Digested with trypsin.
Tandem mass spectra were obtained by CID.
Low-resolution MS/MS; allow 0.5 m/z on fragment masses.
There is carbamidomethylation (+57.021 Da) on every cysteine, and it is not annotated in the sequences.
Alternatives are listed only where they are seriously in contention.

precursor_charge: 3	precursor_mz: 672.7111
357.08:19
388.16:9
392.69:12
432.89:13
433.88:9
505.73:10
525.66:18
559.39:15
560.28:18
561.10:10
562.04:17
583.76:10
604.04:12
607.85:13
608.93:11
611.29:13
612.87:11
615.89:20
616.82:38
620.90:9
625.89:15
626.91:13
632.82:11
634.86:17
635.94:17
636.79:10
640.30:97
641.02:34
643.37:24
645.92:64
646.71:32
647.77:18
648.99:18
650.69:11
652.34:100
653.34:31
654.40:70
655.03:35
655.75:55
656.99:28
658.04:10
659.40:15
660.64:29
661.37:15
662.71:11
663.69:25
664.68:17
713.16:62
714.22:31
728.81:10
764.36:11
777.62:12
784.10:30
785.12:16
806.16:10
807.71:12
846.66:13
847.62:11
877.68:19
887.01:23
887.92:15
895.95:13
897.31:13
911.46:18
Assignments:
- 713.16: y6
- 784.10: y7 +A
- 897.31: y8 +L
- 505.73: y9^2 +L
- 728.81: y13^2
- 616.82: b11^2
- 652.34: b12^2 +A
- 877.68: b16^2
- 714.22: y6 M+1
- 785.12: y7 M+1
Possible identities: {"ELYGPGFLELLAPQLLSR": "tentative, 50%", "EIYGPGFLEILAPQLLSR": "tentative, 50%"}